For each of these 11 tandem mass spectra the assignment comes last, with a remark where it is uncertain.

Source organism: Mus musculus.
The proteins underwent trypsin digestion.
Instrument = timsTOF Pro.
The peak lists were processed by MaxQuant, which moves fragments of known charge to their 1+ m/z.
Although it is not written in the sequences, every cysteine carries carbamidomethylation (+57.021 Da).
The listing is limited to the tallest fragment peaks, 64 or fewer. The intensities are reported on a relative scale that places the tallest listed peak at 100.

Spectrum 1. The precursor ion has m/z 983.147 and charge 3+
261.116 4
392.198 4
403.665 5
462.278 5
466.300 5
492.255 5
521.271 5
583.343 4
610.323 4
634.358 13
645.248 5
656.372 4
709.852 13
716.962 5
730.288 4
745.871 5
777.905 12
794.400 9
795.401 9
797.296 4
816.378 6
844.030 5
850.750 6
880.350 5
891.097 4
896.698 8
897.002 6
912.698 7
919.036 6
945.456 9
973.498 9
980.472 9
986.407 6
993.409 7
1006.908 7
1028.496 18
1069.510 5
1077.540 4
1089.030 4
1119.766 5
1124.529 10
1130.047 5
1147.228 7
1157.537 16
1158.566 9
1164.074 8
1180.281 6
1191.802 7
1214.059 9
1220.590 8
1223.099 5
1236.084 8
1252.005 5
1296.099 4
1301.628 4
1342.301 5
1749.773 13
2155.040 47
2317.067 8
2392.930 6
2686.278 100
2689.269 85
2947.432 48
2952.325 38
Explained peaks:
656.372: y11++
777.905: y14++ +GGE
1077.540: y19++
1157.537: y20++ +C
1214.059: y21++ +L
945.456: y24+++ +FPY
521.271: b4
634.358: b5 +L
794.400: b6 +C
2686.278: b23-H2O
2947.432: prec
795.401: b6 isotope
Candidate peptides:
- LFPYLCPCLNDGGENKEPLHIVHPQ, probability 0.60
Observed mass: 2946.419 Da

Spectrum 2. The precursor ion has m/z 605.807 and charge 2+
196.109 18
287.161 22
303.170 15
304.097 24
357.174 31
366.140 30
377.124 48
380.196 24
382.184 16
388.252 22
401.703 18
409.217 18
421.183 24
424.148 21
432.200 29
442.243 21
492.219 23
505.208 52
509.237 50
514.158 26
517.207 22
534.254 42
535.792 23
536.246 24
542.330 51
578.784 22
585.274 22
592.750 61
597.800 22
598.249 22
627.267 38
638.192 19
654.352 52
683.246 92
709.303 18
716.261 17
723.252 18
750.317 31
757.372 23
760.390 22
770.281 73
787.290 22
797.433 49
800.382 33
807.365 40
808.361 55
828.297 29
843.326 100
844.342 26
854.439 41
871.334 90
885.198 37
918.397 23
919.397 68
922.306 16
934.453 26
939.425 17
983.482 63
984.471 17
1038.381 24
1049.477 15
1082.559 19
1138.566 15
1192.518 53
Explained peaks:
388.252: y3 +IQK
654.352: y5 +HE
357.174: b3 +NIE
Candidate peptides:
- NIEEAHEIQK, probability 0.90
PTMs: none; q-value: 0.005; Source protein: Nesprin-2 (Syne2, Q6ZWQ0); Observed mass: 1209.599 Da

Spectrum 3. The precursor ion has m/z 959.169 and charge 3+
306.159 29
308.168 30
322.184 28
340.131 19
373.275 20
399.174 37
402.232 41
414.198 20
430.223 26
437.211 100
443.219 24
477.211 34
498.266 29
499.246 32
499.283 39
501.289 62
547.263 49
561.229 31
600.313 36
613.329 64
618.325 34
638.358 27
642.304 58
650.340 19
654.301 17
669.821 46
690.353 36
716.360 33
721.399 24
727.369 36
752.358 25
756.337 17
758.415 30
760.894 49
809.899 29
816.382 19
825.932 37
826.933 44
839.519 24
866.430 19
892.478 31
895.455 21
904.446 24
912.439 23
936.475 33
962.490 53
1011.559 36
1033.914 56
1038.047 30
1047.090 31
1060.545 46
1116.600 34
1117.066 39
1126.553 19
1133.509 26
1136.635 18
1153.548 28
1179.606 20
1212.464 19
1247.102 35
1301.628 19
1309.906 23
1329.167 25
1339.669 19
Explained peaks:
402.232: y4
499.283: y5 +P
613.329: y6 +N
1011.559: y10
1126.553: y11 +D
1116.600: y22++
816.382: b8
690.353: b13++
825.932: b16++ +SLA
895.455: y9-NH3
912.439: b9-NH3
1038.047: b20-H2O++
Candidate peptides:
- LAQAMETALAHLESLAVDVEVANPPASK, probability 0.90
PTMs: none; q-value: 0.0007; Observed mass: 2874.485 Da

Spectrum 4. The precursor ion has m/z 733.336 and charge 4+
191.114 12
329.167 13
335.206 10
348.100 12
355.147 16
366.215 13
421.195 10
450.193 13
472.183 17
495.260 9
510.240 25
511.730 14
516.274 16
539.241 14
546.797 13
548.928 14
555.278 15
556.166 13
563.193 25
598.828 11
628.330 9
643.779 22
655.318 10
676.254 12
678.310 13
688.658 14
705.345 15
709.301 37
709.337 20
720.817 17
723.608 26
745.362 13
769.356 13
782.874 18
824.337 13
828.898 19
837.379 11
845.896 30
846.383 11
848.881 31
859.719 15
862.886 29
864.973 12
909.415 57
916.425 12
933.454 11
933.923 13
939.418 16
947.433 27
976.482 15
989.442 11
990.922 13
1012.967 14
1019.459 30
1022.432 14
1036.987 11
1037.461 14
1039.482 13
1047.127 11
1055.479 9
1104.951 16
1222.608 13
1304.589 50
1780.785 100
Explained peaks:
709.301: y5
355.147: y5++
909.415: y7 +SL
1037.461: y8 +Q
939.418: y22+++
1780.785: b14
947.433: b15++ +I
1019.459: y8-H2O
510.240: y8-H2O++
643.779: b10-NH3++
563.193: internal CCLE
Candidate peptides:
- NTCQKEEIYHIFCGIQSLCCLEK, probability 0.60
Observed mass: 2929.315 Da

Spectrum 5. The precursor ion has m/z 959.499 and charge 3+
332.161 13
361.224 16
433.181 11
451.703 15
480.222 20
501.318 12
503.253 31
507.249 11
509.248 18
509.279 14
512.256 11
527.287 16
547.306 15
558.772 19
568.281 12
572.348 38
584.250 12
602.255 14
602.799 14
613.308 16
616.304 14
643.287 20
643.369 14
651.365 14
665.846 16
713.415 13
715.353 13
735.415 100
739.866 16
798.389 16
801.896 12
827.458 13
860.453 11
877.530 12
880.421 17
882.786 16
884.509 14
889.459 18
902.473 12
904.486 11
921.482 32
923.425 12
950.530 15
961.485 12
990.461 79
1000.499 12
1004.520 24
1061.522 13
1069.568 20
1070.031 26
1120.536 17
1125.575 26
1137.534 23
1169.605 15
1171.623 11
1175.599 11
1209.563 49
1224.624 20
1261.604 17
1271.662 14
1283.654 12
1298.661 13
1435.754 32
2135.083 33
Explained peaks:
501.318: y4
572.348: y5 +A
735.415: y6 +Y
921.482: y7 +W
1169.605: y9 +TF
1175.599: y21++
527.287: b5
509.279: b5-H2O
Candidate peptides:
- TLPTNTLMGFGAFAALTTFWYATRPK, probability 0.60
Observed mass: 2875.475 Da

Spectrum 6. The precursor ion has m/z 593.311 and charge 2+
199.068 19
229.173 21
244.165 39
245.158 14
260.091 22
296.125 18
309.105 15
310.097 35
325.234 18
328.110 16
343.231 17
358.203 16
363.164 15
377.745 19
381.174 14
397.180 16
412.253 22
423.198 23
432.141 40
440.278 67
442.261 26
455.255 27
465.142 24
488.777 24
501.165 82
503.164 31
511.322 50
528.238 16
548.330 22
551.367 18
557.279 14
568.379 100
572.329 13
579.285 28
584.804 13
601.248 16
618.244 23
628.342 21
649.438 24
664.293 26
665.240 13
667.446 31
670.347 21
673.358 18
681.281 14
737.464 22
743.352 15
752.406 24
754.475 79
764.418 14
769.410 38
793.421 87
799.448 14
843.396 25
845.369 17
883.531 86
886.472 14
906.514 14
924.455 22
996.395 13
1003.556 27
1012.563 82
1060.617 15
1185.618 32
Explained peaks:
244.165: y2 +PK
343.231: y3 +V
440.278: y4 +P
568.379: y5 +K
667.446: y6 +V
754.475: y7 +S
377.745: y7++
883.531: y8 +E
442.261: y8++
1012.563: y9 +E
432.141: b3 +[Acetyl]-MEE
618.244: b5 +SV
843.396: b7 +KP
737.464: y7-NH3
501.165: b4-H2O
924.455: b8-H2O
584.804: prec-NH3++
1185.618: prec
412.253: internal SVKP
Candidate peptides:
- [Acetyl]-MEESVKPVPK, probability 0.99
PTMs: acetylation on the N-terminus; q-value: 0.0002; Source protein: Cation channel sperm-associated auxiliary subunit zeta (Catsperz, Q9CQP8); Observed mass: 1184.607 Da

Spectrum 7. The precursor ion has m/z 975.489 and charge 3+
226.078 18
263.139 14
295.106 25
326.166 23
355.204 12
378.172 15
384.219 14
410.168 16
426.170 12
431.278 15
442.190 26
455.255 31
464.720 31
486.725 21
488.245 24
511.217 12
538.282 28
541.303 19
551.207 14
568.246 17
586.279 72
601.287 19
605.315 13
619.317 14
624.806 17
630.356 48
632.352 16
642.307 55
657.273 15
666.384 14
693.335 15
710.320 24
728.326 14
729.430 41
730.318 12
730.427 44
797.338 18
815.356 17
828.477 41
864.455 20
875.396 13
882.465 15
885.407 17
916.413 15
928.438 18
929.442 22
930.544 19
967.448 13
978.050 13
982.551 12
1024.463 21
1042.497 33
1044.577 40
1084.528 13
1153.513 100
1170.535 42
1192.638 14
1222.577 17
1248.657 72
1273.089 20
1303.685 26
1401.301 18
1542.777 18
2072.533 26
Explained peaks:
630.356: y6
729.430: y7 +V
1044.577: y10 +DTV
1248.657: y12 +GF
1542.777: y14 +YM
728.326: b7
815.356: b8 +S
928.438: b9 +I
1042.497: b10 +N
1170.535: b11 +Q
541.303: y5-H2O
710.320: b7-H2O
797.338: b8-H2O
1024.463: b10-H2O
1153.513: b11-NH3
929.442: b9 isotope
Candidate peptides:
- QASPSQESINQLVYMGFDTVVAEAALR, probability 0.90
PTMs: none; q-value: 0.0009; Source protein: NEDD8 ultimate buster 1 (Nub1, P54729); Observed mass: 2923.445 Da

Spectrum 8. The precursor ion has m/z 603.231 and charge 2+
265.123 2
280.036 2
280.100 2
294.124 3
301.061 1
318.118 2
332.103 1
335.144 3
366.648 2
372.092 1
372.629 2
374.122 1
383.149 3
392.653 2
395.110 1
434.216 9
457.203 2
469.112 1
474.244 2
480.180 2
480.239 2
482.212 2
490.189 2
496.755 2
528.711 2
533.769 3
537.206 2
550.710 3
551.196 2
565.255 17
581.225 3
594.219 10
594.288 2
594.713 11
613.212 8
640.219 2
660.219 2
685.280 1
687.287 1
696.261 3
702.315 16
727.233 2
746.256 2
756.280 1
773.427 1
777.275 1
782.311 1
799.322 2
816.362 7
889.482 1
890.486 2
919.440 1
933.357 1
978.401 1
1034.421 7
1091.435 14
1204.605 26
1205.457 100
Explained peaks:
335.144: y2 +CR
434.216: y3 +V
565.255: y4 +M
702.315: y5 +H
816.362: y6 +N
318.118: y2-NH3
685.280: y5-NH3
799.322: y6-NH3
480.180: y7-NH3++
537.206: y9-NH3++
372.092: b4-H2O
594.219: prec-H2O++
594.713: prec-NH3++
1205.457: prec
332.103: internal GCN
383.149: internal NHM
Candidate peptides:
- DGGCNHMVCR, probability 0.99
PTMs: only the fixed ones; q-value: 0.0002; Source protein: E3 ubiquitin-protein ligase ARIH1 (Arih1, Q9Z1K5); Observed mass: 1204.447 Da

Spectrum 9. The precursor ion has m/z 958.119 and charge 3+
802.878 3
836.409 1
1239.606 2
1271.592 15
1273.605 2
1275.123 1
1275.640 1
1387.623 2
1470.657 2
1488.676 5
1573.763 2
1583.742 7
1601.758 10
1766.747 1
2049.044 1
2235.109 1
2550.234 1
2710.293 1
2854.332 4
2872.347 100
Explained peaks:
1271.592: y11
2049.044: y18
2235.109: y20 +AD
1239.606: y22++ +GW
1275.123: y23++ +A
1387.623: b12
1488.676: b13 +T
1601.758: b14 +I
1470.657: b13-H2O
1583.742: b14-H2O
1573.763: a14
2872.347: prec
Candidate peptides:
- YCAGWADKIHGQTIPSDGDIFTYTR, probability 0.90
PTMs: only the fixed ones; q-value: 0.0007; Source protein: Aldehyde dehydrogenase 1A1 (Aldh1a1, P24549); Observed mass: 2871.335 Da

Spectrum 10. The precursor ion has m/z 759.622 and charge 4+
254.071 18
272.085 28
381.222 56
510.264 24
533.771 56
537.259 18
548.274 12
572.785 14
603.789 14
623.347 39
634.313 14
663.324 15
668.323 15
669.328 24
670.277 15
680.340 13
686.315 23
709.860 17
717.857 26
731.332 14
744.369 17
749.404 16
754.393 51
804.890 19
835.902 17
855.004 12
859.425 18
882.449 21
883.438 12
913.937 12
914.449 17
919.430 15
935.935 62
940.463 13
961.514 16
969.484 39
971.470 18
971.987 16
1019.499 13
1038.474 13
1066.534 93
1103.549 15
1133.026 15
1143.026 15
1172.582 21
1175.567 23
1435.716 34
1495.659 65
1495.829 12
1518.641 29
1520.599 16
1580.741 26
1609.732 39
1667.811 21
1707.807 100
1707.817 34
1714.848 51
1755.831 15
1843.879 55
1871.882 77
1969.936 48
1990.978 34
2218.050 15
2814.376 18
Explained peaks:
381.222: y3 +PHK
510.264: y4 +E
623.347: y5 +L
754.393: y6 +M
882.449: y7 +Q
969.484: y8 +S
1066.534: y9 +P
533.771: y9++
1495.659: b13
1707.807: b15 +LV
935.935: b16++ +Y
1969.936: b17 +V
272.085: b3-H2O
1133.026: b20-NH3++
686.315: internal PSQMLE
Candidate peptides:
- DSSFVLEDHRGDHLVYVPSQMLEPHK, probability 0.90
PTMs: none; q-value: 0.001; Source protein: Collagen alpha-5(VI) chain (Col6a5, A6H584); Observed mass: 3034.459 Da

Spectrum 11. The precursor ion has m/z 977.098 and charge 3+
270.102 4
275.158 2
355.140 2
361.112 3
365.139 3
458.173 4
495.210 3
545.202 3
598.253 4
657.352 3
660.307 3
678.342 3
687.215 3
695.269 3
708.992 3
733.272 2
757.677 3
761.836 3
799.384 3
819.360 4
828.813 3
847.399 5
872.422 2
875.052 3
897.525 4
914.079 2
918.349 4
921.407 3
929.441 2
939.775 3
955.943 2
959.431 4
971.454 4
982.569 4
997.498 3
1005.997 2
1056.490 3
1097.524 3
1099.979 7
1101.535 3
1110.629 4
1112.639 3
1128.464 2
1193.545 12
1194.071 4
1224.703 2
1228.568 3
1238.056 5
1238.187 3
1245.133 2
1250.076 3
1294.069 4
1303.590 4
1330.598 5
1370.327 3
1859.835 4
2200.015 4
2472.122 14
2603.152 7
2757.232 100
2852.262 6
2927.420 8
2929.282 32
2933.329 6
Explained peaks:
2472.122: y19
2603.152: y20 +M
1330.598: y21++ +G
2757.232: y22 +P
458.173: b5
545.202: b6 +S
2929.282: prec
Candidate peptides:
- GDPGMSWNDINCEHLNNWICQIQK, probability 0.60
Observed mass: 2928.272 Da